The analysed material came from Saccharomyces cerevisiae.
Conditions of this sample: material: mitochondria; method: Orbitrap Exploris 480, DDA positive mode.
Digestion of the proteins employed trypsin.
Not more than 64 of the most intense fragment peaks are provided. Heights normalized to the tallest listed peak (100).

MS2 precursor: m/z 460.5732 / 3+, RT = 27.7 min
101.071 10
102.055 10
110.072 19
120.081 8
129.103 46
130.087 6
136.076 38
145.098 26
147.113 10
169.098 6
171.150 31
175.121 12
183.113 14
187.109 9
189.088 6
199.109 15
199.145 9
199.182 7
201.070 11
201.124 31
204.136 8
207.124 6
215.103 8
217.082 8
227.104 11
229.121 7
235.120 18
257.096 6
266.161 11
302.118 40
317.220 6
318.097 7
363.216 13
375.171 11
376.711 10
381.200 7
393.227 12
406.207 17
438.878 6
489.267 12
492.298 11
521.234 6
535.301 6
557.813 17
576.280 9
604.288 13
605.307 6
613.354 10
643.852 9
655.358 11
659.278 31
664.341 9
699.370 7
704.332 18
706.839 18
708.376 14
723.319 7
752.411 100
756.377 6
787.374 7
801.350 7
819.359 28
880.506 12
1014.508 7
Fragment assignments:
147.113,y1 +K
204.136,y2 +G
317.220,y3 +I
489.267,y5 +GD
604.288,y6 +D
613.354,b5
129.103,y1-18
130.087,y1-17
187.109,y2-17
375.171,y7-18(2+)
102.055,imm(E)
136.076,imm(Y)
Possible identities: {"KILEEYDGDIGK": "probable, 90%"}
Modifications: none
Chemical formula: C61H98N14O22
Calculated monoisotopic mass: 1378.6980 Da
Error: -0.2 ppm
Backbone bonds with an ion: 6 of 11
Precursor neutral mass: 1378.698 Da